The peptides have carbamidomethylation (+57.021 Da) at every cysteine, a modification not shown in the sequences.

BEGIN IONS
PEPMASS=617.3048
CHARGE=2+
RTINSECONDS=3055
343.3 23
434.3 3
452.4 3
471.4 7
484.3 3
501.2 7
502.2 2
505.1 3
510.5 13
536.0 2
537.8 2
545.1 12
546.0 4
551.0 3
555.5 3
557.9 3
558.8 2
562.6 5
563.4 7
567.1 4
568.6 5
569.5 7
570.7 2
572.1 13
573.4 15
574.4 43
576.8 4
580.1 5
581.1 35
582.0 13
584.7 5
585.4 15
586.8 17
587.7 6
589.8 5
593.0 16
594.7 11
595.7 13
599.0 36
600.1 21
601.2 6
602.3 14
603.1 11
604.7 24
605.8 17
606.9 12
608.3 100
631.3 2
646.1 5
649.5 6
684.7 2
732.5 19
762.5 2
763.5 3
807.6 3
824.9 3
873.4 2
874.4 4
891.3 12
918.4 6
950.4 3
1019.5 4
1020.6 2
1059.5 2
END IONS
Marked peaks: none
Putative peptide: unassigned
Observed mass: 1232.595 Da

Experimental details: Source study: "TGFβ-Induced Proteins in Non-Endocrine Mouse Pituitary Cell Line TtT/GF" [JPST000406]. Source organism: Mus musculus. The sample: strain: TtT/GF; material: cultured cells; silac mix: vehicle (light) and SB431542 TGFβ receptor I inhibitor (heavy); fraction: fraction 13. Protein cleavage by trypsin. The measurements were made on LTQ Orbitrap. Fragment m/z values are accurate only to about 0.5.